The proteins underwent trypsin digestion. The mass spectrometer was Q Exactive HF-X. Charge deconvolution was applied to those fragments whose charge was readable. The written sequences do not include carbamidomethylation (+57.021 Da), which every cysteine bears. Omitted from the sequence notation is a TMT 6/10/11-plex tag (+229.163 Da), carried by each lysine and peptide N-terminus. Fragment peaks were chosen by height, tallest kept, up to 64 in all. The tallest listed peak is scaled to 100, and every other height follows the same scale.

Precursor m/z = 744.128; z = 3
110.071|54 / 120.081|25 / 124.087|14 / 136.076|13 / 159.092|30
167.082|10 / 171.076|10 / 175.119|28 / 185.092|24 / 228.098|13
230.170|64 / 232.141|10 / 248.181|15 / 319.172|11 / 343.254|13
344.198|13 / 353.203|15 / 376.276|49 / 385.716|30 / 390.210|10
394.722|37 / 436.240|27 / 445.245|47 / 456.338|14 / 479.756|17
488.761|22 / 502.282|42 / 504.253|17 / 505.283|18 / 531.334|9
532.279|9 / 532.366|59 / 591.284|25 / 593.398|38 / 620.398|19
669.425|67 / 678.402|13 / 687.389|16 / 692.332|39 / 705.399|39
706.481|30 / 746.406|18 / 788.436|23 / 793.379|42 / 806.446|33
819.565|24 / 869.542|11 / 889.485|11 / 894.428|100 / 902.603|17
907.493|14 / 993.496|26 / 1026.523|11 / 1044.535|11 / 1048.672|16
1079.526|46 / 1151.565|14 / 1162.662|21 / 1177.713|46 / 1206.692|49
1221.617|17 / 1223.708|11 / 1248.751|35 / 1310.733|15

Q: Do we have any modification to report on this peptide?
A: No.

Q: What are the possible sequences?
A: ILHLLTQEALSIHGVK (confident, 99%)

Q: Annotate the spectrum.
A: [(110.07, "Imm-H"), (230.17, "tag ion"), (343.25, "b1"), (376.28, "y1"), (456.34, "b2"), (532.37, "y3"), (593.40, "b3"), (669.43, "y4"), (706.48, "b4"), (819.57, "b5"), (869.54, "y6"), (902.60, "b6-H2O"), (1048.67, "b7"), (1177.71, "b8"), (1248.75, "b9")]

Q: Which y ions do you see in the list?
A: y1, y3, y4 and y6.

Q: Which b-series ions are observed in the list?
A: b1, b2, b3, b4, b5, b7, b8 and b9.

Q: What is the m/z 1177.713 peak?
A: m/z 1177.713 = b8; the first 8 residues (ILHLLTQE), charge 1+.